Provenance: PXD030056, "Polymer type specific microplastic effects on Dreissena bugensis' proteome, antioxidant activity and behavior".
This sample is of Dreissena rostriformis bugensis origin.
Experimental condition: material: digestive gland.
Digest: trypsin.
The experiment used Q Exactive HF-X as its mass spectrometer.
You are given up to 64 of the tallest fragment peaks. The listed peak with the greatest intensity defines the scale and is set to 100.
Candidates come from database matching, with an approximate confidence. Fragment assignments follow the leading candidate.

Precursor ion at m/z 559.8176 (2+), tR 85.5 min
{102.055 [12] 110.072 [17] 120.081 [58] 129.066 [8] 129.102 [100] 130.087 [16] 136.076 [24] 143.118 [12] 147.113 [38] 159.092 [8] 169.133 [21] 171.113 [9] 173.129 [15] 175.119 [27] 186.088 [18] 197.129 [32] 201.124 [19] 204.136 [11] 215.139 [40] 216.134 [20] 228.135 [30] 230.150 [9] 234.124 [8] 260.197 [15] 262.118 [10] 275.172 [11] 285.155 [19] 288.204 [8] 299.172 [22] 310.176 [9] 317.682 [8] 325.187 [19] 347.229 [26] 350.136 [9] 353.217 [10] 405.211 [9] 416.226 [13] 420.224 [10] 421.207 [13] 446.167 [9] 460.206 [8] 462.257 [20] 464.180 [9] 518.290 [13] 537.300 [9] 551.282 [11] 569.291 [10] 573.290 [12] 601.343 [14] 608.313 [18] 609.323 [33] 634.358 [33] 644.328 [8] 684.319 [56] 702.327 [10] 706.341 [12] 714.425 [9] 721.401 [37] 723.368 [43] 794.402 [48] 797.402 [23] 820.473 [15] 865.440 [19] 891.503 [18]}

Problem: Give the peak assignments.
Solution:
mz,ion
175.119,y1
608.313,y5
721.401,y6
820.473,y7
891.503,y8
228.135,b2
299.172,b3
120.081,imm(F)

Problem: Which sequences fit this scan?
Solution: INAVLTFANR, probability 99%

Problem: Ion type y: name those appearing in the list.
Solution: y1, y5, y6, y7 and y8.

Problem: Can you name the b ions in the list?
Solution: b2 and b3.

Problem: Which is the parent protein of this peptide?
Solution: Uncharacterized protein (DPMN_099612, A0A9D4LEC4, Dreissena polymorpha), residues 58 to 67.